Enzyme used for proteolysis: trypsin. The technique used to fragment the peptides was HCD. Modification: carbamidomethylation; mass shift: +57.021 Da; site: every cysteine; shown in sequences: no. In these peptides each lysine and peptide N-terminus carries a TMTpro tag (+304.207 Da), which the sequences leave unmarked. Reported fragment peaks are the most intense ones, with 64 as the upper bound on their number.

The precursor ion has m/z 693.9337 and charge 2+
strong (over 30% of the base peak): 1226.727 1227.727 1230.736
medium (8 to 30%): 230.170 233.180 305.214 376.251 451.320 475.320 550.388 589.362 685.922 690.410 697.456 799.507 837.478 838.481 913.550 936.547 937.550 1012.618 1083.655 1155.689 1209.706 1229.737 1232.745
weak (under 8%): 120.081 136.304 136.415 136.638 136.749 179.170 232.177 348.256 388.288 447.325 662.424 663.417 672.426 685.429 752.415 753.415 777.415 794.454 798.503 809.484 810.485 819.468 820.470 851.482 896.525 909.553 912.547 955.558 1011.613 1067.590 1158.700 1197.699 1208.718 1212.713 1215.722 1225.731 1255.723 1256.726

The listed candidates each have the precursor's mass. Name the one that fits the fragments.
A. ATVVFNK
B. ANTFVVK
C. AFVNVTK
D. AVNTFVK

The answer is D. Count the b and y ions that match: 4 for A, 6 for B, 4 for C and 12 for D.

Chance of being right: 0.99
Explained peaks: y1 (451.320); y2 (550.388); y3 (697.456); y4 (798.503); y5 (912.547); y6 (1011.613); b1 (376.251); b2 (475.320); b3 (589.362); b4 (690.410); b5 (837.478); b6 (936.547); b5-H2O (819.468); a1 (348.256); a2 (447.325); a5 (809.484); imm F (120.081); whole tag (305.214)